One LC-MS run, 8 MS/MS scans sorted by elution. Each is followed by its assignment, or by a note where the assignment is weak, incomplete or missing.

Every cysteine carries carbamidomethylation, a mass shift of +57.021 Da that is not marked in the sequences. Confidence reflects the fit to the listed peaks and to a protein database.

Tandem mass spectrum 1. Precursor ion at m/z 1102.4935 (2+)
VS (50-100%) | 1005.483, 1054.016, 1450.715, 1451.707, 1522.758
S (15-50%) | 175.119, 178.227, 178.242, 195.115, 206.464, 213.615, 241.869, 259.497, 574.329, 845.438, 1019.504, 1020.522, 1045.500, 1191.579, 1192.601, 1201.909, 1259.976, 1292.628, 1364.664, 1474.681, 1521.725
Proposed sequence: QGSAT(ph)SAASATTASSAAEGTLQR
P(correct): 35%
Competing matches: QGSATS(ph)AASATTASSAAEGTLQR (30%); QGS(ph)ATSAASATTASSAAEGTLQR (25%)
The peaks do not settle the modification site.
Fragment assignments, taking the likeliest candidate:
m/z 1451.707: y15 13C
m/z 1450.715: y15
m/z 1521.725: y16
m/z 1191.579: y12
m/z 1019.504: y10
m/z 175.119: y1
m/z 574.329: y5
m/z 1292.628: y13
m/z 845.438: y8

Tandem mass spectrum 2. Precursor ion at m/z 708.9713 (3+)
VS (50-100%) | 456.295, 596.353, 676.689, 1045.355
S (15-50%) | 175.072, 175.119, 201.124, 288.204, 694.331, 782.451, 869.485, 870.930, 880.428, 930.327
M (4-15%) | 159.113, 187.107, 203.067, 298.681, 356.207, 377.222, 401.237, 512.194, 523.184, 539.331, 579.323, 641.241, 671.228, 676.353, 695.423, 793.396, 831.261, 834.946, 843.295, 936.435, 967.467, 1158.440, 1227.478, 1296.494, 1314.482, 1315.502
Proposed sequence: DSSDEHCVDISSVGT(ph)PLAR
P(correct): 99%
Mods: phosphorylation on T15; Elemental formula: C82H134N25O37PS
Fragment assignments:
m/z 596.353: y6-98
m/z 1045.355: b9
m/z 456.295: y4
m/z 694.331: y6
m/z 869.485: y9-98
m/z 782.451: y8-98
m/z 930.327: b8
m/z 175.119: y1
m/z 175.072: a2
m/z 880.428: y8
m/z 201.124: internal IS
m/z 539.331: y5-98
m/z 695.423: y7-98
m/z 1158.440: b10
m/z 967.467: y9
m/z 159.113: internal SV-28
m/z 671.228: b6
m/z 793.396: y7
m/z 831.261: b7
m/z 203.067: b2
m/z 298.681: y6-98^2
m/z 512.194: internal HCVD
m/z 1314.482: b12-18
m/z 523.184: b9^2
m/z 187.107: internal SV

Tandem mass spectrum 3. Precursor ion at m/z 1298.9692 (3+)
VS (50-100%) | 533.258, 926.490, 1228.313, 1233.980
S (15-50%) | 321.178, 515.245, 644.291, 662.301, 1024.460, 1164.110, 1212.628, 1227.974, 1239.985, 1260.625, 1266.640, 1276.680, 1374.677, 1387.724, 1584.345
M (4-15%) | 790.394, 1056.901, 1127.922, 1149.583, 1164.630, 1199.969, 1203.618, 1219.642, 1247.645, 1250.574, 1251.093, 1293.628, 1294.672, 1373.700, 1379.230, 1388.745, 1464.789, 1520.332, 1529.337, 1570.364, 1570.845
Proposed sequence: MNQLLSRT(ph)PALS(ph)PQRPLTTQQPQSGTLKEPDSSK
P(correct): 30%
Competing matches: MNQLLS(ph)RTPALS(ph)PQRPLTTQQPQSGTLKEPDSSK (20%)
The peaks do not settle the modification site.
Fragment assignments, taking the likeliest candidate:
m/z 533.258: y5
m/z 926.490: b8-98
m/z 1212.628: b21-98^2
m/z 1374.677: b12-98
m/z 644.291: y6-18
m/z 321.178: y3
m/z 662.301: y6
m/z 515.245: y5-18
m/z 1024.460: b8
m/z 1373.700: y13
m/z 1203.618: y22-17^2
m/z 790.394: y7

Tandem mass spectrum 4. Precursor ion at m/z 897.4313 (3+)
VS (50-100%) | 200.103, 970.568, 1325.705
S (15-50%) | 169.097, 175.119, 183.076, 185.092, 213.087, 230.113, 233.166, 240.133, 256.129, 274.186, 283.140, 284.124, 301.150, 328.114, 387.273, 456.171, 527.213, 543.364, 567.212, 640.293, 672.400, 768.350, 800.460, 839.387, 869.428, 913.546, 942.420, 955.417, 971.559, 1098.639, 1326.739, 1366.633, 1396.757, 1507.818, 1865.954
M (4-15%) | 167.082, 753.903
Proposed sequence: AQTQPDDQAIQAGS(ph)TQGLQEGVLVR
P(correct): 65%
Competing matches: AQTQPDDQAIQAGST(ph)QGLQEGVLVR (30%)
The peaks do not settle the modification site.
Fragment assignments, taking the likeliest candidate:
m/z 970.568: y9
m/z 200.103: b2
m/z 1325.705: y13-98
m/z 800.460: y7
m/z 527.213: internal PDDQA
m/z 175.119: y1
m/z 543.364: y5
m/z 387.273: y3
m/z 1396.757: y14-98
m/z 183.076: b2-17
m/z 672.400: y6
m/z 328.114: internal PDD
m/z 913.546: y8
m/z 1098.639: y10
m/z 640.293: internal PDDQAI
m/z 185.092: internal PD-28
m/z 213.087: internal PD
m/z 283.140: b3-18
m/z 274.186: y2
m/z 301.150: b3
m/z 284.124: b3-17
m/z 456.171: internal QPDD
m/z 955.417: b9
m/z 230.113: internal QT

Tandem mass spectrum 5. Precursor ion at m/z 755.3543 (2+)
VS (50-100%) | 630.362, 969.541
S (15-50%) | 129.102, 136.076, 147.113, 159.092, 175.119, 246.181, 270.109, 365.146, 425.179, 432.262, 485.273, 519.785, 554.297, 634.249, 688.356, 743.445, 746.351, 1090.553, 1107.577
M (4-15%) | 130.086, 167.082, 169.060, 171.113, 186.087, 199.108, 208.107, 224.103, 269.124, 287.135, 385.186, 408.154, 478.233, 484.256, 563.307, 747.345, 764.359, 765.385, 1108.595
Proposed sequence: QGTSS(ph)PELPTWVK
P(correct): 95%
Mods: phosphorylation on S5; Elemental formula: C64H101N16O24P
Fragment assignments:
m/z 630.362: y5
m/z 969.541: y8
m/z 129.102: y1-18
m/z 743.445: y6
m/z 147.113: y1
m/z 159.092: imm(W)
m/z 246.181: y2
m/z 270.109: b3-17
m/z 746.351: parent-18^2
m/z 519.785: y9-98^2
m/z 432.262: y3
m/z 485.273: y8^2
m/z 385.186: internal PTW
m/z 484.256: internal PTWV
m/z 186.087: b2
m/z 130.086: y1-17
m/z 199.108: internal PT
m/z 171.113: internal PT-28
m/z 269.124: b3-18
m/z 287.135: b3
m/z 169.060: b2-17

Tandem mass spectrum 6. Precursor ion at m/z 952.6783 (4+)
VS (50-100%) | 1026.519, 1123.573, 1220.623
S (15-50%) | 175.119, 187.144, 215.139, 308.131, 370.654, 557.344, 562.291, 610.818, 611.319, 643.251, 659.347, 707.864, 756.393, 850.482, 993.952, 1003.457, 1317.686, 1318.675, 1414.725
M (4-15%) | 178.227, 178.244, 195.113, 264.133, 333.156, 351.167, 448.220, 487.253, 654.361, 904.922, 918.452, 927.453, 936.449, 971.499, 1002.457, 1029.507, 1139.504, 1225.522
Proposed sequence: TLGSQSFNTSDSTMLT(ph)PPSS(ph)PPPPPPPNEEPATLR
P(correct): 30%
Competing matches: TLGSQSFNTSDSTMLT(ph)PPS(ph)SPPPPPPPNEEPATLR (10%); TLGSQSFNTSDSTMLTPPS(ph)S(ph)PPPPPPPNEEPATLR (5%); TLGSQSFNTSDST(ph)MLTPPSS(ph)PPPPPPPNEEPATLR (5%)
The peaks do not settle the modification site.
Fragment assignments, taking the likeliest candidate:
m/z 1123.573: y10
m/z 1026.519: y9
m/z 1220.623: y11
m/z 562.291: y10^2
m/z 659.347: y12^2
m/z 611.319: y11^2 13C
m/z 610.818: y11^2
m/z 1317.686: y12
m/z 557.344: y5
m/z 1414.725: y13
m/z 643.251: internal PPSS(ph)PP
m/z 187.144: a2
m/z 707.864: y13^2
m/z 175.119: y1
m/z 756.393: y14^2
m/z 215.139: b2
m/z 487.253: b5
m/z 1225.522: b12
m/z 195.113: internal PP
m/z 936.449: b9

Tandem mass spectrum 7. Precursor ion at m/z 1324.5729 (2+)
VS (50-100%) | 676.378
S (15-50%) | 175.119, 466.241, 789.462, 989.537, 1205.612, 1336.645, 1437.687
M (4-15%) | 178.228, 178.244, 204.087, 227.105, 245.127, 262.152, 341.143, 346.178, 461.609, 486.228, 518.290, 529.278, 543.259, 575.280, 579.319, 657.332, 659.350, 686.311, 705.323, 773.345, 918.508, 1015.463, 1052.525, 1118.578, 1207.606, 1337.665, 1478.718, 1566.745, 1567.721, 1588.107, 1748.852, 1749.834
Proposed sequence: LSYAS(ph)AES(ph)LETMSEAELPLGFSR
P(correct): 50%
Competing matches: LS(ph)YASAES(ph)LETMSEAELPLGFSR (45%)
The peaks do not settle the modification site.
Fragment assignments, taking the likeliest candidate:
m/z 676.378: y6
m/z 1205.612: y11
m/z 789.462: y7
m/z 1437.687: y13
m/z 466.241: y4
m/z 989.537: y9
m/z 1336.645: y12
m/z 175.119: y1
m/z 918.508: y8
m/z 1566.745: y14
m/z 1118.578: y10
m/z 575.280: b6-98
m/z 659.350: y6-17
m/z 262.152: y2
m/z 1015.463: y18-17^2
m/z 1748.852: y16-98
m/z 346.178: b3-18
m/z 579.319: y5
m/z 245.127: y2-17

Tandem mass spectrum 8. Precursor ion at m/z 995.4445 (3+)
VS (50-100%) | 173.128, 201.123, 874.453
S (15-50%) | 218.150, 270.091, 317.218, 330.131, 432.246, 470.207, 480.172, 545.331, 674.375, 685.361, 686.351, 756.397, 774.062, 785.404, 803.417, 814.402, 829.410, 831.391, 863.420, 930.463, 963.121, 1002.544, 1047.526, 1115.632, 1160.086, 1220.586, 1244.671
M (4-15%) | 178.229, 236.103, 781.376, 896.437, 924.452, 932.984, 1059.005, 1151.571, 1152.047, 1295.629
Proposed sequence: SLMS(ph)S(ph)PEDLTKDFEELKAEEIDVAK
P(correct): 95%
Mods: phosphorylation on S4 and phosphorylation on S5; Elemental formula: C122H200N28O52P2S; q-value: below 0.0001
Fragment assignments:
m/z 173.128: a2
m/z 874.453: y8
m/z 201.123: b2
m/z 218.150: y2
m/z 1002.544: y9
m/z 317.218: y3
m/z 803.417: y7
m/z 1160.086: y20^2
m/z 432.246: y4
m/z 1115.632: y10
m/z 674.375: y6
m/z 545.331: y5
m/z 330.131: internal AEE
m/z 1244.671: y11
m/z 785.404: y7-18
m/z 1151.571: y20-17^2
m/z 932.984: y16^2

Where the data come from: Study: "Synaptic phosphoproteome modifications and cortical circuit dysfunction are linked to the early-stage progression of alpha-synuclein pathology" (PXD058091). Organism of origin: Mus musculus. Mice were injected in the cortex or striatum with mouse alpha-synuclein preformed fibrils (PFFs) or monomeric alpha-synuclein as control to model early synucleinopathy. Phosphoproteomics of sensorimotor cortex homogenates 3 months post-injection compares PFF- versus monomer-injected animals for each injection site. The sample: strain: C57; material: sensorimotor cortex homogenate; treatment: monomeric alpha-synuclein (control); time: 3 months post-injection; extract: phosphopeptide enrichment (PolyMAC). The proteins were cleaved with trypsin. Measured on Orbitrap Fusion Lumos (HCD).